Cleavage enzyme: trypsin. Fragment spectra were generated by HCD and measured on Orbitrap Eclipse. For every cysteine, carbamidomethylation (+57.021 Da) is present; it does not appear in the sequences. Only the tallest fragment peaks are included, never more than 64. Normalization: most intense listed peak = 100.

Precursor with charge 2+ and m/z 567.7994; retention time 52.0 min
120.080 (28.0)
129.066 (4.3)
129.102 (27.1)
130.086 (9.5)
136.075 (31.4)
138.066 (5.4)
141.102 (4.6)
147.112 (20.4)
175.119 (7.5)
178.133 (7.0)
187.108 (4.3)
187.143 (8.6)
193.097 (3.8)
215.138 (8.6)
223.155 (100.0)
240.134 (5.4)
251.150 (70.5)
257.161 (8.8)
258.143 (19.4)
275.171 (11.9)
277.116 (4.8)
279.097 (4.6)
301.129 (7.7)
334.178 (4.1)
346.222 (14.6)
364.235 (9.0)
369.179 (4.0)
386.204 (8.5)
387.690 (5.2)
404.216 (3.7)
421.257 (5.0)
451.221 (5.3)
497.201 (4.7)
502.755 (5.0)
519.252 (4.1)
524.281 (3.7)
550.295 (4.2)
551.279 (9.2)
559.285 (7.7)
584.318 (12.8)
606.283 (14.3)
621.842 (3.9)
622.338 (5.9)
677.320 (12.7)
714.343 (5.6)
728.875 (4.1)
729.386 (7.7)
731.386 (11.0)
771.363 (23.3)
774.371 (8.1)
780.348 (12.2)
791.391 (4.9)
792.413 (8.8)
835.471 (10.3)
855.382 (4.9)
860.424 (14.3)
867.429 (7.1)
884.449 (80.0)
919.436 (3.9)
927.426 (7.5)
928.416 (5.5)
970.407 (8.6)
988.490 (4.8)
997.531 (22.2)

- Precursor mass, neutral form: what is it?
  1133.584 Da [(m/z − 1.00728) × 2].

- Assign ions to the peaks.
  120.080 (immonium F), 129.102 (y1-H2O), 130.086 (y1-NH3), 136.075 (immonium Y), 147.112 (y1), 223.155 (a2), 251.150 (b2), 257.161 (y2-H2O), 258.143 (y2-NH3), 275.171 (y2), 277.116 (int FE), 334.178 (int IGY), 346.222 (b3-H2O), 364.235 (b3), 386.204 (y3-H2O), 404.216 (y3), 421.257 (b4), 497.201 (int GYFE), 551.279 (y4), 559.285 (precursor-NH3 2+), 584.318 (b5), 714.343 (y5), 731.386 (b6), 771.363 (y6), 860.424 (b7), 867.429 (y7-NH3), 884.449 (y7), 988.490 (b8), 997.531 (y8)

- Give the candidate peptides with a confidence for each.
  HIIGYFEQK
Posterior probability: 0.99

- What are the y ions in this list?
  y1, y2, y3, y4, y5, y6, y7 and y8.

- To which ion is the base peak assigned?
  The signal at m/z 223.155 corresponds to a2, namely the first 2 residues (HI), charge 1+, minus CO.

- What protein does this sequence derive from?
  Endoplasmic reticulum resident protein 44 (Erp44, A0A8C2MU28), residues 162 to 170; the same sequence is also encoded elsewhere (other genes: 1).

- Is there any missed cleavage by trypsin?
  Missed cleavages: none.